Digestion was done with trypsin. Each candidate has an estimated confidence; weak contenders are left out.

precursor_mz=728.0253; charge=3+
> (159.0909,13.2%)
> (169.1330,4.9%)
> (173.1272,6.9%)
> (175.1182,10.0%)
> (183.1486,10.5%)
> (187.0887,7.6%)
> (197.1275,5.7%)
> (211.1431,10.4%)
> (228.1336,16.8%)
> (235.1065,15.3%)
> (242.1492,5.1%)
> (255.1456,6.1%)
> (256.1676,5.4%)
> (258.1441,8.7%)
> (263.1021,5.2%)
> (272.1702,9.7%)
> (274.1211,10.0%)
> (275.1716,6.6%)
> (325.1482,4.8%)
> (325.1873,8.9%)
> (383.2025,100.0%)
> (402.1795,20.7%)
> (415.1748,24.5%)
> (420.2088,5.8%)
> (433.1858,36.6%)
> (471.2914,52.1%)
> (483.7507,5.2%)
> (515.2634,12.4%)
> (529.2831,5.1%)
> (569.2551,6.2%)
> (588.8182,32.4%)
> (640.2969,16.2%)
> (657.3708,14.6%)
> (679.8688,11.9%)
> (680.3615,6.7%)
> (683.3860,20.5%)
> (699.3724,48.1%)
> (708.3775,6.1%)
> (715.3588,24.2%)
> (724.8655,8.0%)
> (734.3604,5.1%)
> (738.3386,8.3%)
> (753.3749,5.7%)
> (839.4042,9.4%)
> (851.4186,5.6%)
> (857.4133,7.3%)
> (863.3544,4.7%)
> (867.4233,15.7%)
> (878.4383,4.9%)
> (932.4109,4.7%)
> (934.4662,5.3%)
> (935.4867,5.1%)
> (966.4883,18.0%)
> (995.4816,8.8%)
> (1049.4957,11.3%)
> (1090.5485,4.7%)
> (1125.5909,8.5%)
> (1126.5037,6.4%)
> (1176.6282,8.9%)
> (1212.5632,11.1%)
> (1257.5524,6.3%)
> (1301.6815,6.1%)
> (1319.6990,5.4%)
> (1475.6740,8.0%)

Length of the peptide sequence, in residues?
Its length is 18 residues.

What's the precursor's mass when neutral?
From (m/z − 1.00728) × 3 we get 2181.054 Da.

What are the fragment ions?
  275.1716 y2
  471.2914 y4
  657.3708 y5
  1049.4957 y8
  1212.5632 y9
  274.1211 b2
  402.1795 b3
  515.2634 b4
  857.4133 b8
  258.1441 y2-NH3
  839.4042 b8-H2O
  325.1873 internal PVQ
  159.0909 W immonium

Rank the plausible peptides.
IC[Carbamidomethyl]QLPSASIYDNYWPVQK
Certainty: firm